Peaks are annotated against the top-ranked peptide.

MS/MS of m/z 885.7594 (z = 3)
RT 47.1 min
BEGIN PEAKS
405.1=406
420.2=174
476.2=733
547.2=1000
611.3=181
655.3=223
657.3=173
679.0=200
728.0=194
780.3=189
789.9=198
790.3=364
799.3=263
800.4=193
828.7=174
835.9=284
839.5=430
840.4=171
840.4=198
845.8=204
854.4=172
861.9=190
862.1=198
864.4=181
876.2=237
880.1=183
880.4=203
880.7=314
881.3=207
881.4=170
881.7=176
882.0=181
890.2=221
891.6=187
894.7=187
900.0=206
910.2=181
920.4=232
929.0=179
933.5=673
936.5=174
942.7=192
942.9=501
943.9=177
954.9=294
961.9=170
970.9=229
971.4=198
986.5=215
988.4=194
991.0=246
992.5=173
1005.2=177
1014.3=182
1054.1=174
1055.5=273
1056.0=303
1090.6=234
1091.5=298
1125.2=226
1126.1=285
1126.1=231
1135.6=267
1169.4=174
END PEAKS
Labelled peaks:
b5 547.2
b4 476.2
y15++ 933.5
y7 839.5
b3 405.1
b7 790.3
y19++ 1126.1
y17++ 1055.5
y16++ 991.0
y18++ 1090.6
y8 986.5
y7 M+1 840.4
Likeliest peptide: AWM(ox)AAQDQPHEQFIFPEEVLPR
Confidence: high, 90%
Matched intensity: 31%
Protein match: Photosystem II D2 protein (psbD, P31557)
Observed mass: 2654.256 Da
Order not fixed by the main ion series: A1-M3, Q8-I14, P16-R22

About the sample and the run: Sample origin: Euglena gracilis. Sample details: strain: NIES-48; material: cells; treatment: anaerobic (sealed, dark, no shaking, 2 days); medium: nitrogen-free modified Cramer-Myers medium pH 3.5; extract: K-epsilon-GG ubiquitin remnant peptide enrichment; method: timsTOF HT, 60 min gradient, DDA. Protease for the digest: trypsin. Low-resolution MS/MS; allow 0.5 m/z on fragment masses.